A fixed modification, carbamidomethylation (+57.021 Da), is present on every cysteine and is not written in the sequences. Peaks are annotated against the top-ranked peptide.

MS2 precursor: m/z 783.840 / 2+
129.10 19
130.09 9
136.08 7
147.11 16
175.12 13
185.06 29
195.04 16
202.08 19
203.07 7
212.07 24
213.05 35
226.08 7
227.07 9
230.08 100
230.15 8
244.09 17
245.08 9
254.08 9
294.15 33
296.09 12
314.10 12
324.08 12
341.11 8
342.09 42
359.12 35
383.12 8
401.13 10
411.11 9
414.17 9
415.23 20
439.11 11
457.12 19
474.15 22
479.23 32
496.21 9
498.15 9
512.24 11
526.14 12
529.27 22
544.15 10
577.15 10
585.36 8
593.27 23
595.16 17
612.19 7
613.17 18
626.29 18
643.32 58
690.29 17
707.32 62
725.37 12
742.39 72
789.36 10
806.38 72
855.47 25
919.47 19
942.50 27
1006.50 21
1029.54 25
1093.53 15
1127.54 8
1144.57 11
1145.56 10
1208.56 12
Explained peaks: y1-H2O (129.10), y1-NH3 (130.09), y1 (147.11), internal-DS-H2O (185.06), a2 (202.08), internal-DS (203.07), b2-H2O (212.07), b2-NH3 (213.05), internal-NE-H2O (226.08), internal-ED-H2O (227.07), b2 (230.08), y2-CH4SO (230.15), internal-NE (244.09), internal-ED (245.08), y2 (294.15), b3-H2O (341.11), b3-NH3 (342.09), b3 (359.12), internal-NNGQ (414.17), y4-CH4SO (415.23), b4-NH3 (457.12), b4 (474.15), y4 (479.23), y5-CH4SO (529.27), b5-NH3 (544.15), y5 (593.27), y6-CH4SO (643.32), y6-NH3 (690.29), y6 (707.32), y7-CH4SO (742.39), y7-NH3 (789.36), y7 (806.38), y8-CH4SO (855.47), y8 (919.47), y9-CH4SO (942.50), y9 (1006.50), y10-CH4SO (1029.54), y10 (1093.53), y11 (1208.56)
What it could be:
1) DNEDSSIVNNGQM(ox)K - very strong
Chemical formula: C60H99N19O28S | Calculated mass: 1565.6628 Da | Bonds covered: 11 of 13 | Measured neutral mass: 1565.665 Da

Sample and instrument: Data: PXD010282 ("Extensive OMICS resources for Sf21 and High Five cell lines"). The study covers Spodoptera frugiperda and Trichoplusia ni. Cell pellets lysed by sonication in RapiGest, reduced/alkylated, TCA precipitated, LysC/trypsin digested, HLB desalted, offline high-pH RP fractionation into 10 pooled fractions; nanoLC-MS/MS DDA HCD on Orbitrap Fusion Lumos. Digestion was done with trypsin. Fragment peaks have been charge-reduced to 1+ wherever their charge could be determined.